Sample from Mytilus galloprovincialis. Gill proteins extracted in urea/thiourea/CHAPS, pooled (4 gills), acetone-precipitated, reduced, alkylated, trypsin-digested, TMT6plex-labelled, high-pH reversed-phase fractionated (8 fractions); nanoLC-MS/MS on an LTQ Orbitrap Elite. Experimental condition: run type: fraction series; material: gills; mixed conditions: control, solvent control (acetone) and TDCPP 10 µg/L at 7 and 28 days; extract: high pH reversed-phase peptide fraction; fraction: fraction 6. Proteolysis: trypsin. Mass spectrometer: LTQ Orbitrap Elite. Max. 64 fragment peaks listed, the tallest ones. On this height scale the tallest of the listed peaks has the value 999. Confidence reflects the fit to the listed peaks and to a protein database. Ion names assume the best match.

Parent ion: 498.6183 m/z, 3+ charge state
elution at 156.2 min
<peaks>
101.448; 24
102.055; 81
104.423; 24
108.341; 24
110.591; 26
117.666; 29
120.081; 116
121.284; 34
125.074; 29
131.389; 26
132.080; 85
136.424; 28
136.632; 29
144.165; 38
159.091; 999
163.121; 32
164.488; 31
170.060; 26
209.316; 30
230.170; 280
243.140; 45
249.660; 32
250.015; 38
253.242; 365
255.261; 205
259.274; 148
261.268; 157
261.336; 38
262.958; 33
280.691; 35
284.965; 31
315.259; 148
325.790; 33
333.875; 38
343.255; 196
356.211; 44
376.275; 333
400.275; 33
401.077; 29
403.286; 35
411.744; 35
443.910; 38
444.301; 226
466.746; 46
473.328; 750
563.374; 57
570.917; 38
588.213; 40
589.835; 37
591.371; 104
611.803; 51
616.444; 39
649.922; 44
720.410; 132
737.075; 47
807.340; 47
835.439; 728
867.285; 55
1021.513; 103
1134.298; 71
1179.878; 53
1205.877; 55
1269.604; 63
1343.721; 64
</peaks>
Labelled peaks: 376.28 y1, 473.33 y2, 343.26 b1, 444.30 b2, 591.37 b3, 720.41 b4, 835.44 b5, 1021.51 b6, 315.26 a1, 563.37 a3, 102.06 imm. E, 120.08 imm. F, 159.09 imm. W, 230.17 intact tag
Proposed peptide: [TMT6plex]-ITFEDWPK[TMT6plex], near certain, 99%
Mods: a TMT 6/10/11-plex tag on the N-terminus and a TMT 6/10/11-plex tag on K8
Formula: C66[13C]8H110N12[15N]2O18
Theoretical neutral mass: 1492.8332 Da
Error: -0.1 ppm
Matched intensity: 61%
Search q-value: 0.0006
Protein: Glutathione S-transferase sigma 2 (J7IEQ6)
Location: 35-42
Taxon: Mytilus galloprovincialis
Order not shown by the fragments: none